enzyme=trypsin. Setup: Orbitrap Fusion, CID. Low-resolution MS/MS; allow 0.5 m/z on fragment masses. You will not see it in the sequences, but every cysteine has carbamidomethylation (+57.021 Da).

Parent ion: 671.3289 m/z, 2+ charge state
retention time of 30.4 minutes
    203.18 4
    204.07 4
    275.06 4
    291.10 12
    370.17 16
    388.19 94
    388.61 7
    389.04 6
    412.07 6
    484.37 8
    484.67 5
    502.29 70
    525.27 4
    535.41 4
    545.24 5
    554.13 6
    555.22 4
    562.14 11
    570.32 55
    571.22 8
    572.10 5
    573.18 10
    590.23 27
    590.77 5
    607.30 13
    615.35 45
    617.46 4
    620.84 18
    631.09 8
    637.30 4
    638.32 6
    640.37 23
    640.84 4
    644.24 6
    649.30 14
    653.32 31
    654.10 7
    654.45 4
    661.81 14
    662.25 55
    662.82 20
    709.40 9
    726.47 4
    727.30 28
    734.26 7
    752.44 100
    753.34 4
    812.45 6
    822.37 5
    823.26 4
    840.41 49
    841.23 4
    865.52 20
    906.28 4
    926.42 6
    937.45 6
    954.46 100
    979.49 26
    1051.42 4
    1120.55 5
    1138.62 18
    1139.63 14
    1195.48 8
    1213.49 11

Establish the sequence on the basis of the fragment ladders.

The precursor m/z of 671.3289 at charge 2+ translates to a neutral mass of 1340.643 Da.

y ions: C-terminus first, starting mass water plus a proton (19.018):
y? 291.10: +272.08 = a gap of unknown composition
y? 388.19: +97.09 = P
y? 502.29: +114.10 = N
y? 615.35: +113.06 = L/I
y? 752.44: +137.09 = H
y? 865.52: +113.08 = L/I
y? 979.49: +113.97 = N
From the final y ion to the whole peptide (MH+): 362.16 = a gap of unknown composition

Reading from the N-terminal end, the b series starts at a proton (1.007):
b2 203.18: +202.17 = possibly A + M, or D + S, or T + T
b? 590.23: +387.05 = a gap of unknown composition
b? 727.30: +137.07 = H
b? 840.41: +113.11 = L/I
b? 954.46: +114.05 = N
b? 1051.42: +96.96 = P
b? 1138.62: +87.20 = S
b? 1195.48: +56.86 = G
Taking water and the last b ion from MH+ leaves 128.16 = K/Q

Across the two ladders, b 203.18 to the complement of y 979.49: 159.99 = C(+57.02)

What the steps support is [202.17 Da]CNLHLNPSG(K/Q); they leave the rest open. L = Leu or Ile.

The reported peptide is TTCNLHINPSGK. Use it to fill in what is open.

- TT: calculated 202.095, observed 202.17
Total: 1340.651 Da calculated, 1340.643 Da from the precursor.

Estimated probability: 99%
Peak identities: 291.10: y3 | 388.19: y4 | 502.29: y5 | 615.35: y6 | 752.44: y7 | 865.52: y8 | 979.49: y9 | 570.32: y10²⁺ | 620.84: y11²⁺ | 203.18: b2 | 590.23: b5 | 727.30: b6 | 840.41: b7 | 954.46: b8 | 1051.42: b9 | 1138.62: b10 | 1195.48: b11 | 370.17: y4-H2O | 573.18: b5-NH3 | 709.40: b6-H2O | 822.37: b7-H2O | 937.45: b8-NH3 | 1120.55: b10-H2O | 812.45: a7 | 926.42: a8 | 662.25: parent-H2O²⁺ | 753.34: y7 iso1 | 841.23: b7 iso1